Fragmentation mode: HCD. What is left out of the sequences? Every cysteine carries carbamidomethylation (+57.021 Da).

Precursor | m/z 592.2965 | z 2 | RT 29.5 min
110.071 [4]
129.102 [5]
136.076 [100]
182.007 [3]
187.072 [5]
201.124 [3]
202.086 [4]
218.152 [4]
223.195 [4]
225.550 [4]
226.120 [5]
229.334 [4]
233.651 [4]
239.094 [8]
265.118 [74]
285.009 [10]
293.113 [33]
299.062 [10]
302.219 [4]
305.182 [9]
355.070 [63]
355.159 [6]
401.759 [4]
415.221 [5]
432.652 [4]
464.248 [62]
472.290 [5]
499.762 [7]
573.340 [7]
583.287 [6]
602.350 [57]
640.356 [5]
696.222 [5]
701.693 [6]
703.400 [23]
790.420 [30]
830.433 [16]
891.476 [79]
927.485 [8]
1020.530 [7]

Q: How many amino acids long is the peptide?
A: The peptide has 11 residues.

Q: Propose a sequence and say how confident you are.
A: YETSTPSLSAK
Confidence in the match: firm

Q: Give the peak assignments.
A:
- 218.152: y2
- 305.182: y3
- 602.350: y6
- 703.400: y7
- 790.420: y8
- 891.476: y9
- 1020.530: y10
- 293.113: b2
- 129.102: y1-H2O
- 201.124: y2-NH3
- 265.118: a2
- 583.287: p-H2O++
- 136.076: immonium Y

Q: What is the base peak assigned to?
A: Identity of m/z 136.076: immonium Y - the immonium ion of tyrosine.

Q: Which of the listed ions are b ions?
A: b2.